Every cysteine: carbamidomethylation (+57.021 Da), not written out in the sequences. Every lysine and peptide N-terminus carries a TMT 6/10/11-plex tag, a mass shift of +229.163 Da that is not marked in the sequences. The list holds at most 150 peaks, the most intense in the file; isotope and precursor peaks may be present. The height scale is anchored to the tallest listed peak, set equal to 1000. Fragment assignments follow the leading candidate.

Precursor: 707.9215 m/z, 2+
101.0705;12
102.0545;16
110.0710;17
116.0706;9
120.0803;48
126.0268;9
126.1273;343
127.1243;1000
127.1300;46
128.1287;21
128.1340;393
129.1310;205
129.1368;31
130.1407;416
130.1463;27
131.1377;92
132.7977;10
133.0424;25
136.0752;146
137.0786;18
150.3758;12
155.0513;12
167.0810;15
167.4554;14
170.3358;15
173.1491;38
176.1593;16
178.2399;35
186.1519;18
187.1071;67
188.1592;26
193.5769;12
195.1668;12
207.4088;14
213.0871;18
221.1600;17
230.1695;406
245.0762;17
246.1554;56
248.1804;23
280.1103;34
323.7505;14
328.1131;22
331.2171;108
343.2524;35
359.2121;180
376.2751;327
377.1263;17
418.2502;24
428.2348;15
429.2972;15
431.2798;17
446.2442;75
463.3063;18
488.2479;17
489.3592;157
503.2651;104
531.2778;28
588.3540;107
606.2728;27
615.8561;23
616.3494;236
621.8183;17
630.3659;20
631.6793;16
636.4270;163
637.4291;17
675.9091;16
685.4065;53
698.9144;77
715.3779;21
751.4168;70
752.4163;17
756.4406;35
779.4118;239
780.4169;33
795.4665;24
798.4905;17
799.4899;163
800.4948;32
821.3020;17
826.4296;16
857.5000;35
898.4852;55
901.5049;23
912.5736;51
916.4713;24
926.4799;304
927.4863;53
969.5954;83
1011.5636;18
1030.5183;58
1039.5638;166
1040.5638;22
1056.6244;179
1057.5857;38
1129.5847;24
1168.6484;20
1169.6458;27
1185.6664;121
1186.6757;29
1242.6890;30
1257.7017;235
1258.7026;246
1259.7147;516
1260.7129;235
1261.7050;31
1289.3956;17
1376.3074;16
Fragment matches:
102.0545  imm E
120.0803  imm F
126.1273  reporter
127.1243  reporter
127.1300  reporter
128.1287  reporter
128.1340  reporter
129.1310  reporter
129.1368  reporter
130.1407  reporter
130.1463  reporter
131.1377  reporter
136.0752  imm Y
137.0786  imm Y+i
230.1695  whole tag
331.2171  a1
359.2121  b1
376.2751  y1
418.2502  a2
428.2348  b2-H2O
446.2442  b2
489.3592  y2
503.2651  b3
588.3540  a4
616.3494  b4
636.4270  y3
637.4291  y3+i
698.9144  parent-H2O²⁺
751.4168  a5
752.4163  a5+i
779.4118  b5
780.4169  b5+i
799.4899  y4
800.4948  y4+i
898.4852  a6
912.5736  y5
926.4799  b6
927.4863  b6+i
969.5954  y6
1011.5636  a7
1039.5638  b7
1040.5638  b7+i
1056.6244  y7
Sequence: ESGLYFIK
Probability correct: 99%
Calculated monoisotopic mass: 1413.8273 Da | Precursor mass error: +0.8 ppm | Share of listed intensity explained: 69% | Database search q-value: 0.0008 | Protein: Fibrinogen C-terminal domain-containing protein (FGG, A0ABI7YZQ5) | Position in protein: 200-207 | Precursor neutral mass: 1413.828 Da | Residues the ladder does not order: none

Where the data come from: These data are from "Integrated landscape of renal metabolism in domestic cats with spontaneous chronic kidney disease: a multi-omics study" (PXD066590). The sample was taken from Felis catus. Sample conditions: material: kidney cortex. Proteins were cut into peptides with trypsin. The mass spectrometer was Orbitrap Fusion Lumos.